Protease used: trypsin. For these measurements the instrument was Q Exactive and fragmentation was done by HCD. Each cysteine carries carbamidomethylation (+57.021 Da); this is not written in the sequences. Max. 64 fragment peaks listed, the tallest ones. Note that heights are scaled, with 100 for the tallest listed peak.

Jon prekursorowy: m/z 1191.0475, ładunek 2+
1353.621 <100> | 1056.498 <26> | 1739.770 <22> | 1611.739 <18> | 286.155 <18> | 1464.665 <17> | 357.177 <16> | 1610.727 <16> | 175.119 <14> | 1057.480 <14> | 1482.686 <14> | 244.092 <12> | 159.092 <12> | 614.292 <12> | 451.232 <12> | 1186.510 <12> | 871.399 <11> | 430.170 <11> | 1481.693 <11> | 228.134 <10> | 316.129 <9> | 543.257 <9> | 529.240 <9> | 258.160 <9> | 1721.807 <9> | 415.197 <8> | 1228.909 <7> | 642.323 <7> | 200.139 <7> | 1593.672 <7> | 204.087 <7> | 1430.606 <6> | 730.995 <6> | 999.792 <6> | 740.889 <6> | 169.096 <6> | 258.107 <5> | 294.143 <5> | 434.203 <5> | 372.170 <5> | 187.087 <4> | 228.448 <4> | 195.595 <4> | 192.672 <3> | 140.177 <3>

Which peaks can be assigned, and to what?
  175.119 y1
  451.232 y3
  614.292 y4
  871.399 y6
  1056.498 y8
  1353.621 y11
  1481.693 y12
  1610.727 y13
  1739.770 y14
  286.155 b2
  415.197 b3
  529.240 b4
  642.323 b5
  434.203 y3-NH3
  1464.665 y12-NH3
  258.160 a2
  169.096 PA internal
  200.139 NL-CO internal
  228.134 NL internal
  244.092 EN internal
  258.107 EQ internal
  316.129 WE internal
  357.177 ENL internal
  430.170 WEN internal
  543.257 WENL internal
  159.092 imm W
  1482.686 y12 M+1
  1611.739 y13 M+1

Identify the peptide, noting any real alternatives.
  VWENLEEQPAEGQWAYFER: secure

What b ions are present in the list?
b2, b3, b4 and b5.

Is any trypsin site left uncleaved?
No site was missed.